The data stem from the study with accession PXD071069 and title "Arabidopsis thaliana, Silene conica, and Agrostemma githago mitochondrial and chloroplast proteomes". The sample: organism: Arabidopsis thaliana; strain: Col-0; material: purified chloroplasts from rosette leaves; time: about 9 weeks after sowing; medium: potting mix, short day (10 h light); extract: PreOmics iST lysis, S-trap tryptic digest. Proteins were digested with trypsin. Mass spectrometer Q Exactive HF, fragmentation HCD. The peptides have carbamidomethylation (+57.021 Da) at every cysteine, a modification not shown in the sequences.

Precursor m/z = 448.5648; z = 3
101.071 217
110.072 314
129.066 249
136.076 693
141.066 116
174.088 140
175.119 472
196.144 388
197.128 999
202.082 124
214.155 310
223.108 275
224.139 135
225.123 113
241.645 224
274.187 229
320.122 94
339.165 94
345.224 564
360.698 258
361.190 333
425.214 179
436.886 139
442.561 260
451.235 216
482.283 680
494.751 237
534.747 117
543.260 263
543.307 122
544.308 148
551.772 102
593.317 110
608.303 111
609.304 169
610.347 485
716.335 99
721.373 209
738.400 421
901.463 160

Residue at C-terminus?
Residue: arginine (R).

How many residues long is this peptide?
The peptide has 11 residues.

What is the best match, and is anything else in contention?
QLNSYQQHAVR
Confidence: 99%

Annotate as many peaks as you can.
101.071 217 a1+
110.072 314 Imm-H
129.066 249 ?
136.076 693 Imm-Y
141.066 116 ?
174.088 140 internal NS-CO
175.119 472 y1+
196.144 388 ?
197.128 999 ?
202.082 124 internal NS
214.155 310 a2+
223.108 275 ?
224.139 135 b2-H2O+
225.123 113 b2-NH3+
241.645 224 y4++
274.187 229 y2+
320.122 94 ?
339.165 94 b3-NH3+
345.224 564 y3+
360.698 258 ?
361.190 333 y6-NH3++
425.214 179 b4-H2O+
436.886 139 ?
442.561 260 precursor-H2O+++
451.235 216 y7++
482.283 680 y4+
494.751 237 y8++
534.747 117 ?
543.260 263 y9-NH3++
543.307 122 ?
544.308 148 ?
551.772 102 y9++
593.317 110 y5-NH3+
608.303 111 ?
609.304 169 ?
610.347 485 y5+
716.335 99 b6-H2O+
721.373 209 y6-NH3+
738.400 421 y6+
901.463 160 y7+

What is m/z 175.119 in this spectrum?
It is y1+ at m/z 175.119: the last residue (R), charge 1+.